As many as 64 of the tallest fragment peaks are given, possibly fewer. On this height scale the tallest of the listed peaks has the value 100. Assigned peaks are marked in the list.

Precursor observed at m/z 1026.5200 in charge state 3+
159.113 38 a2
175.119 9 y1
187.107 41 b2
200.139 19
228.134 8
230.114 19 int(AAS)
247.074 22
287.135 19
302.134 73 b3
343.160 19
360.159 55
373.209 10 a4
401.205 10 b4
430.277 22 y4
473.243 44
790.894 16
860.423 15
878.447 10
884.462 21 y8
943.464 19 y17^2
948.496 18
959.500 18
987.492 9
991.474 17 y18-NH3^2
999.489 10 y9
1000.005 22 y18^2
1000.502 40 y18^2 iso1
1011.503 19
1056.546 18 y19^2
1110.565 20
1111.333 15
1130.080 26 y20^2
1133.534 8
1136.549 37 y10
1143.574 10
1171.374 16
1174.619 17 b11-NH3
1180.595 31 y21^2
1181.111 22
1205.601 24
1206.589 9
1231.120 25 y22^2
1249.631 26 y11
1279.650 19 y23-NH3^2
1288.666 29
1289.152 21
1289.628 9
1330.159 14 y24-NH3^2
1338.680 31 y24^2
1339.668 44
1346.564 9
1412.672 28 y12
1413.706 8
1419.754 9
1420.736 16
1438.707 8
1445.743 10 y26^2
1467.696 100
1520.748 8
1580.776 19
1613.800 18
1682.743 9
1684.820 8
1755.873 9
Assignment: SVDVTNTTFLLMAASIYLHDQNPDAALR picked at isotope +1
Certainty: fairly confident, 90%
Also possible: none found
Chemical formula: C135H214N36O44S
Calculated monoisotopic mass: 3075.5335 Da
Intensity explained: 46%
Cleavages seen: 16 of 27
From protein: Coatomer subunit epsilon (COPE, O14579)
Organism: Homo sapiens
Neutral mass: 3076.538 Da (M+1 peak)

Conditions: The sample was obtained from Homo sapiens. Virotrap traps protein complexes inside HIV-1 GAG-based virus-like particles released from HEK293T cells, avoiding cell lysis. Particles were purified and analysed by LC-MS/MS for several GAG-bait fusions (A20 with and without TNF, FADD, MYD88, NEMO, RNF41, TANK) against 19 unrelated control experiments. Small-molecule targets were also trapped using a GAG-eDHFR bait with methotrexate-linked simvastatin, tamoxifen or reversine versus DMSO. Sample conditions: strain: HEK293T; material: virus-like particles; genotype: GAG-eDHFR bait; treatment: methotrexate-linked reversine. Protease for the digest: trypsin. Peptide fragmentation: HCD.